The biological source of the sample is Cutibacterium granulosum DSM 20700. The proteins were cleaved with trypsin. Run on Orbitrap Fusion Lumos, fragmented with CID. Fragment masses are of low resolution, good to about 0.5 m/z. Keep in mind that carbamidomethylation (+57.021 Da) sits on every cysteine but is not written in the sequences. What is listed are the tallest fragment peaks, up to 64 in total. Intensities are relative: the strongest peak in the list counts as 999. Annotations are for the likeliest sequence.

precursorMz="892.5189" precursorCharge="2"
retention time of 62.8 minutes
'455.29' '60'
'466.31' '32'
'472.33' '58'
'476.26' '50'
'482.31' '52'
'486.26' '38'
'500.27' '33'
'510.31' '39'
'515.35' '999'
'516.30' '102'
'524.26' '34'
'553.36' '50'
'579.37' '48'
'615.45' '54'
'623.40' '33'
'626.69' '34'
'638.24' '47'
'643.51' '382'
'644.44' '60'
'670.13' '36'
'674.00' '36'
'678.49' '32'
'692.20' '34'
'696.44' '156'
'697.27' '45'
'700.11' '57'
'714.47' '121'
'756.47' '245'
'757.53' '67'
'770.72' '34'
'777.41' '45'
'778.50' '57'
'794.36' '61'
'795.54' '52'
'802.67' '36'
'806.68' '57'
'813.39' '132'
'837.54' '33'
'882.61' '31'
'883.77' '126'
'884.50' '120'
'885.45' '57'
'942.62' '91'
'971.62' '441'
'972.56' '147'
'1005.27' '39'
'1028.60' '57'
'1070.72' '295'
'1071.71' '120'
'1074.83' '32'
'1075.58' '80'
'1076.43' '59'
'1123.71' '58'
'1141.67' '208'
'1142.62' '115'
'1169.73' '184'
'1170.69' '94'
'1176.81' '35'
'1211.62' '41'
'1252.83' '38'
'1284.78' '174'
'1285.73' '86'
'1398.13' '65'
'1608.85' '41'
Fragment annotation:
y5: 515.35
y6: 643.51
y7: 756.47
y8: 884.50
y9: 971.62
y10: 1070.72
y11: 1169.73
y12: 1284.78
y15^2: 806.68
b5: 500.27
b6: 615.45
b7: 714.47
b8: 813.39
b10: 1028.60
b11: 1141.67
b5-H2O: 482.31
b7-H2O: 696.44
b9-H2O: 882.61
b11-H2O: 1123.71
b12-NH3: 1252.83
a5: 472.33
precursor-H2O^2: 883.77
y5 iso1: 516.30
y6 iso1: 644.44
b7-H2O iso1: 697.27
y7 iso1: 757.53
y8 iso1: 885.45
y9 iso1: 972.56
y10 iso1: 1071.71
b11 iso1: 1142.62
y11 iso1: 1170.69
y12 iso1: 1285.73
Proposed peptide: ATTLLDVVSQLKPATAR
Certainty: high
Mods: none
Theoretical neutral mass: 1783.0203 Da
Precursor mass error: +1.6 ppm
Share of listed intensity explained: 77%
Protein match: Mannose-1-phosphate guanylyltransferase (H641_06955, U1EWD7)
Species: Cutibacterium granulosum
Residues whose order the peaks leave open: A1-T2, T3-L5, P13-R17